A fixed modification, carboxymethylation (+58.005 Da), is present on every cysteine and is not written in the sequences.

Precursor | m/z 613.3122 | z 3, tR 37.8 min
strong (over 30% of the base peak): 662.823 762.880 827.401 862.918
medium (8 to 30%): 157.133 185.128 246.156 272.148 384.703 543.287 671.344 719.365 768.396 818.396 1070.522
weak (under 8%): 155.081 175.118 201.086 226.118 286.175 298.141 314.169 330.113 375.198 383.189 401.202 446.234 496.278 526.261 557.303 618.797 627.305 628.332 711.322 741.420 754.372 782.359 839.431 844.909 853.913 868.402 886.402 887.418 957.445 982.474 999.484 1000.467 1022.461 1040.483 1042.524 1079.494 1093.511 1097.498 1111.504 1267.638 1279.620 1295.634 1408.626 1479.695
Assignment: LAESLARPCAPGAPAEAR - 99%
Precursor error: -0.3 ppm | Matched intensity: 94% | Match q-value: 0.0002 | Protein: Pentraxin-related protein PTX3 (PTX3, P26022) | Location: 95-112 | Residues the ladder does not order: P8-C9, G12-A13
Labelled peaks:
155.081  int PG
157.133  a2
175.118  y1
185.128  b2
201.086  int AE
226.118  int APG
246.156  y2
272.148  y5++
286.175  a3
298.141  int PAE
314.169  b3
330.113  int PCA
375.198  y3
383.189  b4-H2O
384.703  y8++
401.202  b4
446.234  y4
496.278  b5-H2O
526.261  y5-NH3
543.287  y5
618.797  y12-NH3++
627.305  y12++
662.823  y13++
671.344  y7
719.365  y14++
741.420  b7
754.372  y15-NH3++
762.880  y15++
768.396  y8
818.396  y16-H2O++
827.401  y16++
839.431  y9
853.913  y17-H2O++
862.918  y17++
982.474  b9-NH3
999.484  b9
1070.522  b10
1079.494  y11-H2O
1097.498  y11
1267.638  a13
1295.634  b13

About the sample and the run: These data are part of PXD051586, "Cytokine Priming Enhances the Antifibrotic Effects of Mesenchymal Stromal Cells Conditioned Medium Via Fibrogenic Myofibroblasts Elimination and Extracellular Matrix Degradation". The sample was sourced from Homo sapiens. Experimental condition: strain: adipose-derived mesenchymal stromal cells; material: conditioned medium; treatment: none (resting); extract: proteins retained on 3 kDa filter. Proteins were digested with trypsin. Instrument used: Orbitrap Fusion.